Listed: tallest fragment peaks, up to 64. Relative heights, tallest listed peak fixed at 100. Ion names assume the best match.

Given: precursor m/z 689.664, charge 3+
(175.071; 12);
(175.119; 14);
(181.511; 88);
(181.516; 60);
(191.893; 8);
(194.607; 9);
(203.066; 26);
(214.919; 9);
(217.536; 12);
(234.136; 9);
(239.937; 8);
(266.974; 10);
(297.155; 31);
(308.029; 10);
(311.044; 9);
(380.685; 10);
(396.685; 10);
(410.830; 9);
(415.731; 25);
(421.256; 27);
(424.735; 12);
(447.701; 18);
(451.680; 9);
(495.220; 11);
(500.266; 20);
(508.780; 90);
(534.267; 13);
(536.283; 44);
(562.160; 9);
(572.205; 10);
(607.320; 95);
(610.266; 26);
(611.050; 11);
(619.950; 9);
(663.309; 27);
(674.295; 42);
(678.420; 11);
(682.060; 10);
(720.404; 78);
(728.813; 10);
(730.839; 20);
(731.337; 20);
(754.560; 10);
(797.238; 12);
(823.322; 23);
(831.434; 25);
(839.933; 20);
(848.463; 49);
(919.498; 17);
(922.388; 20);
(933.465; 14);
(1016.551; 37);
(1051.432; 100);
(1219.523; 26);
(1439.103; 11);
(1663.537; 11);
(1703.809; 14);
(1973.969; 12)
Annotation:
mz,ion
175.12,y1
421.26,y3
536.28,y4
607.32,y5
720.40,y6
848.46,y7
424.74,y7^2
919.50,y8
1016.55,y9
508.78,y9^2
839.93,y15^2
203.07,b2
823.32,b8
922.39,b9
1051.43,b10
1219.52,b12
610.27,b12^2
674.30,b13^2
730.84,b14^2
831.43,y7-NH3
415.73,y7-H2O^2
500.27,y9-NH3^2
175.07,a2
297.16,PAQ internal
495.22,HEVE internal
534.27,PAHEV internal
663.31,PAHEVE internal
731.34,b14^2 iso1
Rank 1: SDADPAHEVEPAQLADFVR (99%)
Modified residues: none
Monoisotopic mass: 2065.9705 Da
Backbone bonds with an ion: 12 of 18
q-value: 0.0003
From protein: Uncharacterized protein (CHLRE_17g718750v5, A0A2K3CQ70)
Residues: 490-508
Taxon: Chlamydomonas reinhardtii
Precursor neutral mass: 2065.970 Da

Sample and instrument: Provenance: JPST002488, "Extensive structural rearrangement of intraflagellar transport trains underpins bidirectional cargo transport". Taxon: Chlamydomonas reinhardtii. Experimental condition: strain: CC-4422 (dhc1b-3, mt+); genotype: dhc1b-3 temperature-sensitive dynein-2 heavy chain mutant; material: cilia; treatment: 34 °C for 10 hours, in situ DSSO cross-linking; medium: Tris-acetate-phosphate (TAP); extract: DSSO cross-linked peptides, size exclusion chromatography fraction; fraction: SEC B12. Digestion protease: trypsin. Spectra from Orbitrap Eclipse.